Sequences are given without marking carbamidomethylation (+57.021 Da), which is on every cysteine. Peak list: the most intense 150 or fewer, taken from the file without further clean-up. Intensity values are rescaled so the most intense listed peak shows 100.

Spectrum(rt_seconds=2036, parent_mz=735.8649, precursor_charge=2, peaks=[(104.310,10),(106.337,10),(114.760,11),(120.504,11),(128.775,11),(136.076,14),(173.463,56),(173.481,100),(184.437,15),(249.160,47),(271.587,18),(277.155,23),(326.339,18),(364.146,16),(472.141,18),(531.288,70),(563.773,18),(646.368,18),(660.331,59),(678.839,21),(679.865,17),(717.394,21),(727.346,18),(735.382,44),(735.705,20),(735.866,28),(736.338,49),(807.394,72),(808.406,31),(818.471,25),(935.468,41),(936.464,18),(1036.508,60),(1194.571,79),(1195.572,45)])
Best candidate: YLGTTQFEPTSAR
Probability correct: 99%
Could also be: none
PTMs: none
Formula: C65H99N17O22
Precursor mass error: +0.1 ppm
Share of listed intensity explained: 51%
Bonds covered: 6 of 12
Observed mass: 1469.715 Da
Peak identities:
| m/z | ion |
|---|---|
| 1194.57 | y11+ |
| 807.39 | y7+ |
| 531.29 | y5+ |
| 1036.51 | y9+ |
| 660.33 | y6+ |
| 249.16 | a2+ |
| 1195.57 | y11+ 13C |
| 935.47 | y8+ |
| 735.87 | precursor++ |
| 277.16 | b2+ |
| 727.35 | precursor-NH3++ |
| 936.46 | y8+ 13C |
| 136.08 | imm Y |

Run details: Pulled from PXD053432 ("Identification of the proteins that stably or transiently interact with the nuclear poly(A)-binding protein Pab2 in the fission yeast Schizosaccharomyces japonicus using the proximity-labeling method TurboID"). Taxon: Schizosaccharomyces japonicus. The sample: material: vegetative cells; genotype: parental strain (untagged); treatment: no bait (parental control); extract: streptavidin enrichment of biotinylated proteins. Protease: trypsin. MS/MS on Orbitrap Fusion, fragmentation by HCD.